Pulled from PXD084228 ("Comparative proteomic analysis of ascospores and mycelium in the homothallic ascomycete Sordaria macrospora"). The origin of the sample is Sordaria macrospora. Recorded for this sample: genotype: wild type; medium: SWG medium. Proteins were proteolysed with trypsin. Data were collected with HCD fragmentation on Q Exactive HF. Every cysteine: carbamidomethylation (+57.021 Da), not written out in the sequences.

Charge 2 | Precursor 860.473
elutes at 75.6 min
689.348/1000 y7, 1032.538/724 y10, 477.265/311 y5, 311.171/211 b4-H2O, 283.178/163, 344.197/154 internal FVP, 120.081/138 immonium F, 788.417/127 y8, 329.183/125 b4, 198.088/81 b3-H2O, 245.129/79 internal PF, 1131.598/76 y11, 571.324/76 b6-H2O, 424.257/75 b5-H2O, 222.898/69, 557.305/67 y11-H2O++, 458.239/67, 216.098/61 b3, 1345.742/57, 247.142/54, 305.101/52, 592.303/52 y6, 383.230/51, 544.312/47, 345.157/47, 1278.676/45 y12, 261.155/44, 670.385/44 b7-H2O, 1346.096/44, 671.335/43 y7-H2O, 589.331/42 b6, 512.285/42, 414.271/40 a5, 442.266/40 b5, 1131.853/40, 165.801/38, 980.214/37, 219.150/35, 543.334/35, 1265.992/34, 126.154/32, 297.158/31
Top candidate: GGTILFVPFVPN[Deamidated]SGSVK
Match probability: 99%
Modified residues: deamidation on N12; Elemental formula: C81H126N18O23; Cleavages seen: 9 of 16; Source protein: Uncharacterized protein (SMACR_04591, A0A8S9A4V3); Location: 28-44; Residues the ladder does not order: G1-T3, P8-F9, S13-K17